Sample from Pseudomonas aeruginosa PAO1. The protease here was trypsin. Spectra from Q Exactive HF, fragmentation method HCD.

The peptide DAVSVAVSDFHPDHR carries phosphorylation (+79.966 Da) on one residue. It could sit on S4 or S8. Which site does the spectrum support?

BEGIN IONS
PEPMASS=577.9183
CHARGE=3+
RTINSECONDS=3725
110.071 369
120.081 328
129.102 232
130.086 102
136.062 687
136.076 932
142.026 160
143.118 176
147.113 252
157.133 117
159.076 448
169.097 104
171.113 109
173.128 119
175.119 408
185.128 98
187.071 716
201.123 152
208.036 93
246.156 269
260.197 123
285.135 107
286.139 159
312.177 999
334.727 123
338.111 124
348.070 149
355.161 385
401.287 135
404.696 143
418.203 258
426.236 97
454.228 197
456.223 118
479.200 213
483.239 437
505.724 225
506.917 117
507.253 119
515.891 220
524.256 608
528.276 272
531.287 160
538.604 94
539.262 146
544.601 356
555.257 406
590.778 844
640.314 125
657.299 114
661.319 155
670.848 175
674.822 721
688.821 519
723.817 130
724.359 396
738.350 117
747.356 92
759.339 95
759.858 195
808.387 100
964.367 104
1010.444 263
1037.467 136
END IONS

The fragment evidence, y9(2+) at 555.257, y10(2+) at 590.778 and y8 at 1010.444, agrees with S4 but not with S8. The peptide is DAVS[Phospho]VAVSDFHPDHR, with the modification on S4.

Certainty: firm
Fragment matches:
| m/z | ion |
|---|---|
| 312.177 | y2 |
| 590.778 | y10(2+) |
| 674.822 | y12-H3PO4(2+) |
| 187.071 | b2 |
| 524.256 | y4 |
| 159.076 | a2 |
| 175.119 | y1 |
| 555.257 | y9(2+) |
| 724.359 | y13-H3PO4(2+) |
| 355.161 | b4-H3PO4 |
| 110.071 | immonium H |
| 120.081 | immonium F |
| 1010.444 | y8 |
| 505.724 | y8(2+) |
| 454.228 | b5-H3PO4 |
| 143.118 | internal AV-CO |
| 286.139 | b3 |
| 661.319 | y5 |
| 404.696 | y6(2+) |
| 723.817 | y12(2+) |
| 640.314 | y11(2+) |
| 338.111 | internal AVS[Phospho] |
| 171.113 | internal AV |
| 285.135 | internal FH |
| 808.387 | y6 |